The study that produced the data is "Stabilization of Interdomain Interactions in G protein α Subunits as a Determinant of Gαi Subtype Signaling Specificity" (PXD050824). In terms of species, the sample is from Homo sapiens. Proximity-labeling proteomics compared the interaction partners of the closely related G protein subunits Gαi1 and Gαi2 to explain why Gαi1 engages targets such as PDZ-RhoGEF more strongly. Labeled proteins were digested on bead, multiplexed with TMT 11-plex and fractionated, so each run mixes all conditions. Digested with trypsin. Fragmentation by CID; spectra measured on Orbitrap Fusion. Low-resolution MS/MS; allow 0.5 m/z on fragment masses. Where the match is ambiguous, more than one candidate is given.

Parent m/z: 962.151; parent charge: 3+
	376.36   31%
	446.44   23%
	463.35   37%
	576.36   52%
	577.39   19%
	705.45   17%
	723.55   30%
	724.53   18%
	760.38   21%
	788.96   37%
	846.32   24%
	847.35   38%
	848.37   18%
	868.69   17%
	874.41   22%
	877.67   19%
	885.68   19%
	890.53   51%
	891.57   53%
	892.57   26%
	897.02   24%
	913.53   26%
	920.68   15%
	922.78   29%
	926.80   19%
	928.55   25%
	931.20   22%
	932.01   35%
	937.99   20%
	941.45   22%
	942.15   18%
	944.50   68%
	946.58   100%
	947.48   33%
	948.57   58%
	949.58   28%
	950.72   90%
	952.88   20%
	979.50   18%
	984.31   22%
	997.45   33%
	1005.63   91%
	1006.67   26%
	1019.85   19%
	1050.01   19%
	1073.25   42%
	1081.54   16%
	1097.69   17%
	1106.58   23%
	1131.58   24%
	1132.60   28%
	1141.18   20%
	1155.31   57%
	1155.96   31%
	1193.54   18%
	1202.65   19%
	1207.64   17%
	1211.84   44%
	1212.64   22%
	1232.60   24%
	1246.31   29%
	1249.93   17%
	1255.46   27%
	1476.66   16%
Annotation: 376.36 y1+ | 446.44 y6++ or y2-NH3+ | 463.35 y2+ | 576.36 y3+ | 577.39 y3+ iso1 | 705.45 y12++ or y4-H2O+ | 723.55 y4+ | 724.53 y4+ iso1 | 788.96 b13++ | 846.32 b14++ | 847.35 b6+ | 848.37 b6+ iso1 | 868.69 y15-H2O++ | 877.67 y15++ | 891.57 y6+ | 892.57 y6+ iso1 | 928.55 b7-H2O+ | 941.45 y16++ | 946.58 b7+ | 947.48 b7+ iso1 | 948.57 y7+ | 949.58 y7+ iso1 | 997.45 b18++ | 1005.63 y8+ | 1006.67 y8+ iso1 | 1019.85 y18++ | 1081.54 b20++ | 1106.58 y9+ | 1131.58 b9+ | 1155.31 b21++ | 1193.54 y10+ | 1202.65 b22-H2O++ | 1211.84 b22++ | 1232.60 b10+ | 1246.31 b23-H2O++ | 1255.46 b23++
Leading candidate: (tmt)-AMQGTEVGQTDQTDSTGGPAFLSK(tmt)
How sure: 0.99
Mods: a TMT 6/10/11-plex tag on the N-terminus and a TMT 6/10/11-plex tag on K24; Monoisotopic mass: 2883.4326 Da; Backbone bonds with an ion: 15 of 23; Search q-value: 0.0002; From protein: Transport and Golgi organization protein 1 homolog (MIA3, Q5JRA6); Neutral mass: 2883.431 Da